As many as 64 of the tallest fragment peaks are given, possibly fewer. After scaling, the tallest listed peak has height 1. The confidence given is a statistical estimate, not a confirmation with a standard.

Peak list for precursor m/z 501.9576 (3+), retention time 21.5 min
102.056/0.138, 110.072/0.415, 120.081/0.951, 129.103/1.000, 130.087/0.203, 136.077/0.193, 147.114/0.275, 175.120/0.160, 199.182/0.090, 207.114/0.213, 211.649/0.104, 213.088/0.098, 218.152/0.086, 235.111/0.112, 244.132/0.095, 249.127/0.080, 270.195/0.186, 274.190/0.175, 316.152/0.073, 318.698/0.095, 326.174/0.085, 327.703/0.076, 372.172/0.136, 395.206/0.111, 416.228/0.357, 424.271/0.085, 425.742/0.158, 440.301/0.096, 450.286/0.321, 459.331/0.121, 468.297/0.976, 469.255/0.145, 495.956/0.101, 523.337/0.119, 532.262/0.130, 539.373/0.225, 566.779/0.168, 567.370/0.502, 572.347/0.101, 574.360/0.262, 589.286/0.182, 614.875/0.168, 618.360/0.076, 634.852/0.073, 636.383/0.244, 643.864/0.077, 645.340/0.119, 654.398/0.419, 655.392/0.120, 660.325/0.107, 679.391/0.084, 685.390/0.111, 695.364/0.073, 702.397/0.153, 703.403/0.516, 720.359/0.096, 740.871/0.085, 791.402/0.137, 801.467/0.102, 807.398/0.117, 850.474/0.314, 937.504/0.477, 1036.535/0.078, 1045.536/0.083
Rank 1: RLPTVSFEDKLAK, probability 99%
Intensity explained: 68%
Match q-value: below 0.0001
Protein match: S1 domain profile (DEACI_0540, A0A8S0XAI8)
Position in protein: 87-99
Taxon: Acididesulfobacillus acetoxydans
Annotated peaks: 102.056 (imm E); 120.081 (imm F); 129.103 (y1-H2O); 130.087 (y1-NH3); 147.114 (y1); 175.120 (b3-H2O^2); 207.114 (int(SF-CO)); 218.152 (y2); 235.111 (int(SF)); 244.132 (int(DK)); 270.195 (b2); 318.698 (b6-H2O^2); 327.703 (b6^2); 425.742 (y7^2); 440.301 (a4); 450.286 (b4-H2O); 459.331 (y4); 468.297 (b4); 469.255 (y8^2); 495.956 (parent-H2O^3); 539.373 (a5); 567.370 (b5); 574.360 (y5); 634.852 (b11-H2O^2); 636.383 (b6-H2O); 643.864 (b11^2); 654.398 (b6); 685.390 (y6-H2O); 703.403 (y6); 801.467 (b7); 850.474 (y7); 937.504 (y8); 1045.536 (b9)

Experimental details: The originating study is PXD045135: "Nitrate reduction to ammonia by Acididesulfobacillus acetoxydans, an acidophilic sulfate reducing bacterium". Biological source: Acididesulfobacillus acetoxydans. Cells sonicated, proteins reduced, alkylated, captured by protein aggregation capture, trypsin digested, C8 cleanup; nanoLC EASY-nLC1000 C18 50 min gradient, Orbitrap Exploris 480 DDA, MaxQuant LFQ. Recorded for this sample: strain: DSM 29876; material: cells; medium: anoxic basal medium with glycerol and yeast extract; time: mid-exponential phase; treatment: nitrate as electron acceptor (20 mM nitrate). Digestion protease: trypsin. Note that the data were acquired on Orbitrap Exploris 480 with HCD fragmentation.